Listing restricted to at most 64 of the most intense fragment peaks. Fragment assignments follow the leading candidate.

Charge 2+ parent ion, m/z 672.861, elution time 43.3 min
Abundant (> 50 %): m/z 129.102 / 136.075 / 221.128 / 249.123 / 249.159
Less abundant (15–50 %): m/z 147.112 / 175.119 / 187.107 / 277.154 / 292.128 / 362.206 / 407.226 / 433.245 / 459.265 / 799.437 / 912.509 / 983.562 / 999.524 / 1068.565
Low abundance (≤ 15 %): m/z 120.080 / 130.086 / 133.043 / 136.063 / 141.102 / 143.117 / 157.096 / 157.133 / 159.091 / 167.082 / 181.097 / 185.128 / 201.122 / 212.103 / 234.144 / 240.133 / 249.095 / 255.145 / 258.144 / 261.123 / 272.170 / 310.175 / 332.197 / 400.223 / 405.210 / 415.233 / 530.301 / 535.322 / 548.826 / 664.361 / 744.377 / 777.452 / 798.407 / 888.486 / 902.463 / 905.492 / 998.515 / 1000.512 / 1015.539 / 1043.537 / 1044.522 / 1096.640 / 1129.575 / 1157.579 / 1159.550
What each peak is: 136.075 is Y immonium, 129.102 is y1-H2O, 249.159 is a2, 407.226 is y3, 277.154 is b2, 147.112 is y1, 1068.565 is y8, 777.452 is y6, 130.086 is y1-NH3, 664.361 is y5, 405.210 is internal LYQ, 888.486 is y7-NH3, 905.492 is y7, 310.175 is y2, 535.322 is y4
Plausible peptides: {"YLYQIEKPYK": 0.99}
Calculated mass: 1343.7125 Da | Backbone bonds with an ion: 8 of 9 | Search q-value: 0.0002 | Protein: Phosphatidylinositol 4-phosphate 3-kinase C2 domain-containing subunit alpha (Pik3c2a, Q61194) | Residues: 534-543 | Protein's organism: Mus musculus | Observed mass: 1343.707 Da | Order not fixed by the main ion series: Y1-L2

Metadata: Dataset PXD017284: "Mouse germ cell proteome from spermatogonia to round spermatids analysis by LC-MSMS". The sample originates from Mus musculus. Conditions of this sample: material: male germ cells; fraction: fraction 4. The protease used was trypsin. Mass spectrometer Q Exactive HF, fragmentation HCD.